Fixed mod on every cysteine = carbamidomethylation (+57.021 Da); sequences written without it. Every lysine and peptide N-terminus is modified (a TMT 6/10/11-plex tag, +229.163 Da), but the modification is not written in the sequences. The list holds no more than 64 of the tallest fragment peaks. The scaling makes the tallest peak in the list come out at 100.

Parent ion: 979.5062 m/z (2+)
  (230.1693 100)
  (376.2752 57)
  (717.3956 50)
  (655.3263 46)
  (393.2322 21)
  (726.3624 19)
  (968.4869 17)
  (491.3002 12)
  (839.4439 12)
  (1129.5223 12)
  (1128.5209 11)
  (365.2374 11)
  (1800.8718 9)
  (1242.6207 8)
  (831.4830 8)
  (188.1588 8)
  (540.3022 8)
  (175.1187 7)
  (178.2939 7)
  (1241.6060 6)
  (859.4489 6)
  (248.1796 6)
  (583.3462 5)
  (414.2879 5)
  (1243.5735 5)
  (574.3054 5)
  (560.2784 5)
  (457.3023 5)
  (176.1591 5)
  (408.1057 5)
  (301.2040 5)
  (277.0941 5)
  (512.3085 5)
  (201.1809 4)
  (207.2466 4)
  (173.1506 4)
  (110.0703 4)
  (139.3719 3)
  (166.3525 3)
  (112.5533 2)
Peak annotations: 376.2752 (y1); 491.3002 (y2); 717.3956 (y4); 560.2784 (y7 2+); 393.2322 (b1); 540.3022 (b2); 655.3263 (b3); 726.3624 (b4); 839.4439 (b5); 968.4869 (b6); 1128.5209 (b7); 1241.6060 (b8); 365.2374 (a1); 512.3085 (a2); 230.1693 (tag ion); 1129.5223 (b7 isotope)
Proposed peptide: YFDALECLPEDK
Reliability: 0.99
Mods: only the fixed ones | Chemical formula: C83[13C]8H138N16[15N]2O27S | Precursor error: +3.6 ppm | Explained intensity: 75% | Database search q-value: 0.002 | Neutral mass: 1956.998 Da | Stretches of unproven order: P9-E10

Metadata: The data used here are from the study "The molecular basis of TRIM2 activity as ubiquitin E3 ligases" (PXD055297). The study's record names Homo sapiens and Mus musculus. The sample: method: TMT isobaric labelling, high pH reversed-phase fractionation, nanoLC-MS/MS DDA; fraction: fraction 11. Enzymatic digestion was performed using trypsin. Fragmentation: HCD.